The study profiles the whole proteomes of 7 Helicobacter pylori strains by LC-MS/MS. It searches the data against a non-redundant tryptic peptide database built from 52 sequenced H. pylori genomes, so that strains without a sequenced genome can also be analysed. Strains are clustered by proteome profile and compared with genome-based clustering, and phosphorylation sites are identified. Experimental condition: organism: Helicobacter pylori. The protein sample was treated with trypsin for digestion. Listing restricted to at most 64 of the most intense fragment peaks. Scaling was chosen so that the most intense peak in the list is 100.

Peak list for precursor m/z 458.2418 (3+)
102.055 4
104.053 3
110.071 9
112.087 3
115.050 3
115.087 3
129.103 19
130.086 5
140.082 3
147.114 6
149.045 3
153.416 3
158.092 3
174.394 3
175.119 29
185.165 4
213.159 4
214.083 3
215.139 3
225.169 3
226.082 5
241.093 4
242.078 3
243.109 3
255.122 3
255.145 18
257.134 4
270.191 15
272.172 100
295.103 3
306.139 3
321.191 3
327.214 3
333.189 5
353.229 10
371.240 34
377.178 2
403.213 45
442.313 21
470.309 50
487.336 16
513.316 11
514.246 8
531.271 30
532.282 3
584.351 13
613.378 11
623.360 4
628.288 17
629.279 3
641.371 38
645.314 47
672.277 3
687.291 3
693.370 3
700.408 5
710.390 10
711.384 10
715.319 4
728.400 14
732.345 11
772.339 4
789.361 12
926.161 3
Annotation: 175.119 y1 +R, 272.172 y2 +P, 403.213 y3 +M, 531.271 y4 +Q, 645.314 y5 +N, 732.345 y6 +S, 789.361 y7 +G, 270.191 b2 +RL, 371.240 b3 +T, 470.309 b4 +V, 584.351 b5 +N, 641.371 b6 +G, 321.191 b6^2, 728.400 b7 +S, 158.092 y1-NH3, 255.145 y2-NH3, 514.246 y4-NH3, 628.288 y5-NH3, 715.319 y6-NH3, 772.339 y7-NH3, 353.229 b3-H2O, 623.360 b6-H2O, 710.390 b7-H2O, 711.384 b7-NH3, 442.313 a4, 613.378 a6, 700.408 a7, 215.139 int(LT), 243.109 int(NQ), 104.053 Imm-M, 112.087 Imm-R-NH3
ID: RLTVNGSNQMPR
Est. probability: 0.99
Mods: none; Molecular formula: C55H97N21O18S; Calculated mass: 1371.7041 Da; Precursor error: -0.4 ppm; Intensity explained: 79%; Bond coverage: 10 of 11; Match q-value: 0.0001; Source protein: Tol-Pal system protein TolB (tolB, O25751); Taxon: Helicobacter pylori; Observed mass: 1371.704 Da; Residues the ladder does not order: R1-L2